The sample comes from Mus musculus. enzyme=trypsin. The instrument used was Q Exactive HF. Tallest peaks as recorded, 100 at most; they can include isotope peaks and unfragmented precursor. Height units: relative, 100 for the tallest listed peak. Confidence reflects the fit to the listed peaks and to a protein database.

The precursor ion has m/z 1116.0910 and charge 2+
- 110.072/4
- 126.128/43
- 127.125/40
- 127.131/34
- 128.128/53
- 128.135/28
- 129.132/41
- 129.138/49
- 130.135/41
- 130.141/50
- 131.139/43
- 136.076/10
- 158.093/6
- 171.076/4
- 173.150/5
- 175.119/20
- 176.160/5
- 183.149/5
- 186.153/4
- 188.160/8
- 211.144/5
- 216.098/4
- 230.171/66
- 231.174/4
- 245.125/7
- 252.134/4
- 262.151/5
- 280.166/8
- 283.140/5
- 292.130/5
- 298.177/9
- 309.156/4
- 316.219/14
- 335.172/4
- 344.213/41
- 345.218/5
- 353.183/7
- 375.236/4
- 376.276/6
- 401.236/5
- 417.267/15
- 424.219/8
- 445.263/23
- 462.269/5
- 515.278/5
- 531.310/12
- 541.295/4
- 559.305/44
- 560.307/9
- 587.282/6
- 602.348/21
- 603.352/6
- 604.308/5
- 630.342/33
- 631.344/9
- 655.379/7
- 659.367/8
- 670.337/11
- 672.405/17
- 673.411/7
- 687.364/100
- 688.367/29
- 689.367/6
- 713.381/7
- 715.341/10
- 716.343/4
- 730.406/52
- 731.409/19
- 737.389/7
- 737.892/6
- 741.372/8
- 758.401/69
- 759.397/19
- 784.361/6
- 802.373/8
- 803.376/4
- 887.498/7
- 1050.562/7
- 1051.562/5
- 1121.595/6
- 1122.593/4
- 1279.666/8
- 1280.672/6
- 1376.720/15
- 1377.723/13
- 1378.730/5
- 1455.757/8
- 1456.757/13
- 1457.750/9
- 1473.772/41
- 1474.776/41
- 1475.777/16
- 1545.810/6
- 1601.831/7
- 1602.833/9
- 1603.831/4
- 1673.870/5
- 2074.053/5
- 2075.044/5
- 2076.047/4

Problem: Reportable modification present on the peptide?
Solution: Yes. What should be reported: a TMT 6/10/11-plex tag on the N-terminus.

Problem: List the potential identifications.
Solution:
* [TMT6plex]-NTNAGAPPGTAYQSPLSLSR (99%)

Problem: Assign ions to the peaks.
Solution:
  175.119 y(1)
  262.151 y(2)
  375.236 y(3)
  462.269 y(4)
  672.405 y(6)
  887.498 y(8)
  1050.562 y(9)
  1121.595 y(10)
  1279.666 y(12)
  1376.720 y(13)
  1473.772 y(14)
  737.389 y(14)^2
  1601.831 y(16)
  344.213 b(1)
  445.263 b(2)
  559.305 b(3)
  630.342 b(4)
  687.364 b(5)
  758.401 b(6)
  158.093 y(1)-NH3
  245.125 y(2)-NH3
  655.379 y(6)-NH3
  1455.757 y(14)-H2O
  1456.757 y(14)-NH3
  541.295 b(3)-H2O
  670.337 b(5)-NH3
  741.372 b(6)-NH3
  316.219 a(1)
  417.267 a(2)
  531.310 a(3)
  602.348 a(4)
  659.367 a(5)
  730.406 a(6)
  183.149 PL-CO internal
  211.144 PL internal
  216.098 TN internal
  252.134 PPG internal
  280.166 SPL-H2O internal
  292.130 YQ internal
  298.177 SPL internal
  353.183 PPGT internal
  424.219 PPGTA internal
  587.282 PPGTAY internal
  136.076 imm(Y)
  230.171 whole tag
  126.128 reporter
  127.125 reporter
  127.131 reporter
  128.128 reporter
  128.135 reporter
  129.132 reporter
  129.138 reporter
  130.135 reporter
  130.141 reporter
  131.139 reporter
  231.174 whole tag iso1
  345.218 b(1) iso1
  560.307 b(3) iso1
  603.352 a(4) iso1
  631.344 b(4) iso1
  673.411 y(6) iso1
  688.367 b(5) iso1
  689.367 b(5) iso2
  731.409 a(6) iso1
  737.892 y(14)^2 iso1
  1051.562 y(9) iso1
  1122.593 y(10) iso1
  1280.672 y(12) iso1
  1377.723 y(13) iso1
  1378.730 y(13) iso2
  1457.750 y(14)-NH3 iso1
  1474.776 y(14) iso1
  1475.777 y(14) iso2
  1602.833 y(16) iso1
  1603.831 y(16) iso2

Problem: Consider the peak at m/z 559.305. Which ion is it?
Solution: m/z 559.305 represents b(3), namely the first 3 residues (NTN), charge 1+.